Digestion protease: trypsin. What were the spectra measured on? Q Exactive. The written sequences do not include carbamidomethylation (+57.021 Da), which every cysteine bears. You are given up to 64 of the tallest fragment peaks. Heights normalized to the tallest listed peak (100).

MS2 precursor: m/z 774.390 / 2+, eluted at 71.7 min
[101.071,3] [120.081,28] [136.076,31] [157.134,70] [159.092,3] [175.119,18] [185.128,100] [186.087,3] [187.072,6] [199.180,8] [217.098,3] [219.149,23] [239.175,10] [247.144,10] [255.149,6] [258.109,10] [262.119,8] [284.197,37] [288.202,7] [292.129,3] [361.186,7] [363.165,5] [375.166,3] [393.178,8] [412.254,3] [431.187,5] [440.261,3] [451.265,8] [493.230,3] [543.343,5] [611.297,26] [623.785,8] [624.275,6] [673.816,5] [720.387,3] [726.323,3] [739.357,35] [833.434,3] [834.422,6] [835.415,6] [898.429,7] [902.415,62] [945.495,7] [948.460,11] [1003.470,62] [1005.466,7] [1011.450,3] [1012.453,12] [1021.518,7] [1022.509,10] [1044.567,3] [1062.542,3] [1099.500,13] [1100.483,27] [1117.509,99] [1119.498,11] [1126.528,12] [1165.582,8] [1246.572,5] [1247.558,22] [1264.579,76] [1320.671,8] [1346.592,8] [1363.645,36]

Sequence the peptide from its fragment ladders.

A neutral mass of 1546.765 Da follows from the precursor at m/z 774.390 with charge 2+.

y ions read from the C-terminal end; the starting point is water plus a proton (19.018):
y1 175.119: +156.101 = R
y2 288.202: +113.083 = L/I
y3 451.265: +163.063 = Y
y4 611.297: +160.032 = C(+57.02)
y5 739.357: +128.060 = Q
y6 902.415: +163.058 = Y
y7 1003.470: +101.055 = T
y8 1117.509: +114.039 = N
y9 1264.579: +147.070 = F
y10 1363.645: +99.066 = V
MH+ - last y ion: 184.13 = possibly A + L/I

Here is the b series, read from the N-terminus and starting from a proton (1.007):
b2 185.128: +184.121 = possibly A + L/I
b3 284.197: +99.069 = V

Putting the steps together: [gap 184.121]VFNTYQCYLR. This is not a full sequence. Each L may be isoleucine.

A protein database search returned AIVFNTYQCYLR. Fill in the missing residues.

184.121 = AI (calculated 184.121)
Total: 1546.760 Da calculated, 1546.765 Da from the precursor.

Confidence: confident
Annotation: [(101.071, "Q immonium"), (120.081, "F immonium"), (136.076, "Y immonium"), (157.134, "a2"), (175.119, "y1"), (185.128, "b2"), (219.149, "internal VF-28"), (247.144, "internal VF"), (262.119, "internal FN"), (284.197, "b3"), (288.202, "y2"), (292.129, "internal YQ"), (361.186, "internal VFN"), (363.165, "internal FNT"), (375.166, "internal TYQ-18"), (393.178, "internal TYQ"), (451.265, "y3"), (493.230, "y7-18(2+)"), (611.297, "y4"), (623.785, "y9-18(2+)"), (624.275, "y9-17(2+)"), (673.816, "y10-17(2+)"), (739.357, "y5"), (902.415, "y6"), (1003.470, "y7"), (1099.500, "y8-18"), (1100.483, "y8-17"), (1117.509, "y8"), (1246.572, "y9-18"), (1247.558, "y9-17"), (1264.579, "y9"), (1363.645, "y10")]